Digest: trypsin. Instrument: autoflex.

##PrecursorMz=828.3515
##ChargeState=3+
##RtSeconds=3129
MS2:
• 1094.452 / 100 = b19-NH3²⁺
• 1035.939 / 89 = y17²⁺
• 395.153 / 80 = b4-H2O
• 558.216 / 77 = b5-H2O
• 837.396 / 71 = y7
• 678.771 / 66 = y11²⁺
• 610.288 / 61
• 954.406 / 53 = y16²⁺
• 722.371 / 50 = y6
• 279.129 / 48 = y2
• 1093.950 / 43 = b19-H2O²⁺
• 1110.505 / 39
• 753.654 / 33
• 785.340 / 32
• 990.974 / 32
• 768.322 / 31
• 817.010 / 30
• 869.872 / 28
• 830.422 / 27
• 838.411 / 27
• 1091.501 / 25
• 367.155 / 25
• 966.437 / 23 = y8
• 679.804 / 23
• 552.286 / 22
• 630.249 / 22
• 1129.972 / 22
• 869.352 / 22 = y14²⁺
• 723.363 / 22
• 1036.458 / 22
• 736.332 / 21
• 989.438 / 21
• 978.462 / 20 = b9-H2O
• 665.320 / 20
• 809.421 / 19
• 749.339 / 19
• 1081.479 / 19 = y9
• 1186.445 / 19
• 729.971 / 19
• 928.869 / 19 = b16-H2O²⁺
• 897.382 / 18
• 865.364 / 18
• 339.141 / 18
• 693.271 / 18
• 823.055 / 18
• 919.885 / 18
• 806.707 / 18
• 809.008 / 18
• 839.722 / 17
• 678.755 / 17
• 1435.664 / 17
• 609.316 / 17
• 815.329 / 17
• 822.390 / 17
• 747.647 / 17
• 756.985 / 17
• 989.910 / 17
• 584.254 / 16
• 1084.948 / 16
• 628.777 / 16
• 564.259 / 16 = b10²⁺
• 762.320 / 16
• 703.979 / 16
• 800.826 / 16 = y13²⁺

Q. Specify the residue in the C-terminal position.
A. Y, that is, tyrosine.

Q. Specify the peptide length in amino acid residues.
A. Residue count: 21.

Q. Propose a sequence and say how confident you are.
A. EPGEYAVHIMC[+57.0215]DDEDIKDSPY (confidence 0.99)